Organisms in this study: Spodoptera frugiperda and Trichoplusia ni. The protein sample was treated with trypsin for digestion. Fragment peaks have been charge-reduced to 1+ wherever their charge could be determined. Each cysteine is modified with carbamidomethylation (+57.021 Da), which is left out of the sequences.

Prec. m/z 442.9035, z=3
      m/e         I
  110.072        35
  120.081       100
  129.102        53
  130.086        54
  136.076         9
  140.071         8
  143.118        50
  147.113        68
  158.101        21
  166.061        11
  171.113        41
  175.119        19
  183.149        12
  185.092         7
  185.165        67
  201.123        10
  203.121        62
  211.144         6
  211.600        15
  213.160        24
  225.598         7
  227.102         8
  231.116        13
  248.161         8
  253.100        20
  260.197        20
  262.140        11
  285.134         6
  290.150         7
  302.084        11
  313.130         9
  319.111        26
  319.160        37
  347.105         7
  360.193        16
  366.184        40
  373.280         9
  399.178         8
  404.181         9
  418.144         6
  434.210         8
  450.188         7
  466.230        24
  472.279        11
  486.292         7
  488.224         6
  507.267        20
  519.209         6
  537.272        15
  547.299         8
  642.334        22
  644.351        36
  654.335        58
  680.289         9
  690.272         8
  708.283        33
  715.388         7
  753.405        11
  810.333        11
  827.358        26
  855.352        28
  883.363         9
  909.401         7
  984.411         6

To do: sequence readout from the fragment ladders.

Precursor m/z = 442.9035, charge = 3+, neutral mass = 1325.689 Da.

y-ion series, C-terminus onward, starting at 19.018 (water plus a proton):
y1 147.113: +128.095 = K
y2 260.197: +113.084 = L/I
y3 373.280: +113.083 = L/I
Subtract the last y ion from the whole peptide (MH+): 953.42 = an unassigned stretch

b series, read from the N-terminus, beginning at a proton (1.007):
b1 166.061: +165.054 = H with the terminal +27.99
b2 313.130: +147.069 = F
b3 450.188: +137.058 = H
b(n) 708.283: +258.095 = perhaps E + E
b(n) 855.352: +147.069 = F

The complement of y 373.280 lies 99.07 from b 855.352: V

Partial sequence: [Formyl]-HFH<gap 258.095>FVLLK. Read L as L or I.

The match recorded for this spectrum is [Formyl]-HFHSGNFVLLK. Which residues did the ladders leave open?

SGN weighs 258.096, for the gap of 258.095.
The peptide's calculated mass is 1325.688 Da.

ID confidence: 85%
Ions assigned:
110.072 imm. H
120.081 imm. F
129.102 y1-H2O
130.086 y1-NH3
147.113 y1
166.061 b1
225.598 b3^2
260.197 y2
285.134 a2
313.130 b2
373.280 y3
450.188 b3
519.209 b4-H2O
680.289 a6
690.272 b6-H2O
708.283 b6
827.358 a7
855.352 b7